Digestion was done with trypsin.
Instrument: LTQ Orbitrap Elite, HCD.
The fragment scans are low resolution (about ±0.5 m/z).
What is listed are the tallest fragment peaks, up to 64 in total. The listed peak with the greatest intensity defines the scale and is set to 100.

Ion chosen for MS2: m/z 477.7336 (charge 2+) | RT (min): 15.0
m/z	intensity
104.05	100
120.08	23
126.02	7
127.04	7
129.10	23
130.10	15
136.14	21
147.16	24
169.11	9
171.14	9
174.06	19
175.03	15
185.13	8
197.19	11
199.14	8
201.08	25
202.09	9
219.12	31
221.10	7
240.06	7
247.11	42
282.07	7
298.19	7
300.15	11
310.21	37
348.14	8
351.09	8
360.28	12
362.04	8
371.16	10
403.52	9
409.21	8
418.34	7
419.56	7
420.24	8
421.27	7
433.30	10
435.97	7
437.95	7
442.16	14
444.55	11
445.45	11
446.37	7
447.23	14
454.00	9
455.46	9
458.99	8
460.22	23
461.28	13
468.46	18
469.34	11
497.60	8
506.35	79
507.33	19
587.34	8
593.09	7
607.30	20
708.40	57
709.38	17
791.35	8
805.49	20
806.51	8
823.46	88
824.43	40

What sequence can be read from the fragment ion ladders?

A neutral mass of 953.453 Da follows from the precursor at m/z 477.7336 with charge 2+.

The y-ion series, read from the C-terminus, with a start of 19.018 (water plus a proton):
y1 147.16: +128.14 = K/Q
y2 310.21: +163.05 = Y
y3 409.21: +99.00 = V
y4 506.35: +97.14 = P
y5 607.30: +100.95 = T
y6 708.40: +101.10 = T
y7 823.46: +115.06 = D
Remainder from the last y ion to MH+: 131.00 = M

b series | from N-terminus | start H+ (1.007):
b2 247.11: +246.10 = a gap that could be D + M, or F + V, or M(+15.99) + V
b3 348.14: +101.03 = T

The peptide comes out as MDTTPVYK, calculated mass 953.453 Da. The masses do not tell K from Q, so that choice is not read from the ladders.

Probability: 99%
Fragment assignments: y1-H2O+ at 129.10, Y immonium at 136.14, y1+ at 147.16, a2+ at 219.12, b2+ at 247.11, y2+ at 310.21, b3+ at 348.14, y3+ at 409.21, y4+ at 506.35, y4+ isotope at 507.33, y5+ at 607.30, y6+ at 708.40, y6+ isotope at 709.38, b7-NH3+ at 791.35, y7+ at 823.46, y7+ isotope at 824.43